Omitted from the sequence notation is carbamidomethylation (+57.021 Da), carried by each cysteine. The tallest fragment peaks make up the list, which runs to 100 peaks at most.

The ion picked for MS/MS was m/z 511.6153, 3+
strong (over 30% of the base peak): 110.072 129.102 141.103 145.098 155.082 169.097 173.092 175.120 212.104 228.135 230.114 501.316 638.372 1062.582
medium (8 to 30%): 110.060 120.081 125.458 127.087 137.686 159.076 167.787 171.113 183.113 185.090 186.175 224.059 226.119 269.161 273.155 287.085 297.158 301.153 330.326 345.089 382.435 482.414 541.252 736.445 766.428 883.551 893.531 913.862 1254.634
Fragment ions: [(175.120, "y1"), (501.316, "y5"), (638.372, "y6"), (766.428, "y7"), (1062.582, "y11"), (173.092, "b2"), (230.114, "b3"), (301.153, "b4"), (155.082, "b2-H2O"), (212.104, "b3-H2O"), (145.098, "a2"), (273.155, "a4"), (141.103, "int. AP-CO"), (159.076, "int. TG"), (169.097, "int. AP"), (171.113, "int. AV"), (226.119, "int. PAG"), (228.135, "int. GAV"), (297.158, "int. APAG"), (110.072, "immonium H")]
Best hit: ATGAVAPAGAQHGGIVR (confidence 99%)
PTMs: none | Molecular formula: C65H109N23O20 | Calculated monoisotopic mass: 1531.8219 Da | Precursor error: +1.4 ppm | Matched intensity: 71% | Protein match: NADH:ubiquinone oxidoreductase-like 20kDa subunit domain-containing protein (SMACR_06123, A0A8S8ZYS9) | Location: 43-59 | Species: Sordaria macrospora | Observed mass: 1531.824 Da | Cleavage: one end was not made by the enzyme | Order not shown by the fragments: A1-T2, V5-A6, P7-A10, G13-V16

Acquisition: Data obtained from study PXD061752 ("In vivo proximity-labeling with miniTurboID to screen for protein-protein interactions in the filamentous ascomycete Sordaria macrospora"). Sample: Sordaria macrospora. Proximity labeling (BioID) with a smaller miniTurboID biotin ligase was tested in the filamentous fungus Sordaria macrospora, using the STRIPAK interactor SCI1 as bait. Strains expressing SCI1-TurboID, SCI1-miniTurboID (complementing a sci1 deletion) or free TurboID (control) were grown in three biological replicates, and biotinylated proteins were enriched and identified by label-free LC-MS. Protease: trypsin. Source instrument: Q Exactive HF. The peak lists were processed by MaxQuant, which moves fragments of known charge to their 1+ m/z.